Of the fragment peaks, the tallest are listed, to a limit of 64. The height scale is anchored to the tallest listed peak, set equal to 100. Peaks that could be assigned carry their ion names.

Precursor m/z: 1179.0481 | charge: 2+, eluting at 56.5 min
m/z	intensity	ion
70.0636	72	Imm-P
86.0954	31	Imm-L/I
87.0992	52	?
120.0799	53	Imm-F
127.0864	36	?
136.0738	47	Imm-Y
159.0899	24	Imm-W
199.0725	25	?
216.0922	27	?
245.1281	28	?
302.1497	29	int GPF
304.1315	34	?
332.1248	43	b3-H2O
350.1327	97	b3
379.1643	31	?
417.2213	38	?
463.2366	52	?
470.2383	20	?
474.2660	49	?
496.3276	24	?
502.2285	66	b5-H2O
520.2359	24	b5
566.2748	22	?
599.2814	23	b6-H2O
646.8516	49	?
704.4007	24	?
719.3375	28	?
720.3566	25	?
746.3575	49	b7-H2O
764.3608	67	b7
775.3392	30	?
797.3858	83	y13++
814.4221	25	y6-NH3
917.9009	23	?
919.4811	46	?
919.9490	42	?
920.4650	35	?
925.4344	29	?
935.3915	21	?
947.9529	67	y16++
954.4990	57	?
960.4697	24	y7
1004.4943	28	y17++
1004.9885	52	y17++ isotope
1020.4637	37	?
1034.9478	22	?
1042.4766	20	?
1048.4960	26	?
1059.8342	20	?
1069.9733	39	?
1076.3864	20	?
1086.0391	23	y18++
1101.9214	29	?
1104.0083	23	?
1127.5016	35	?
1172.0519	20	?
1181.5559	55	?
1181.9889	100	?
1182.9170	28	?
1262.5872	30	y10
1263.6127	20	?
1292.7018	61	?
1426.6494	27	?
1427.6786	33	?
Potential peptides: {"EGYLGPFPAYSQSEIEDIWR": "90%"}
Modified residues: none
Formula: C109H153N25O34
Theoretical neutral mass: 2356.1012 Da
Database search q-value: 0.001

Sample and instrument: Species sampled: Pseudomonas putida KT2440. The sample: strain: KT2440; material: cell pellet; time: 10 hours. Peptides were generated by digestion with trypsin. Data were collected on 6550 iFunnel Q-TOF LC/MS.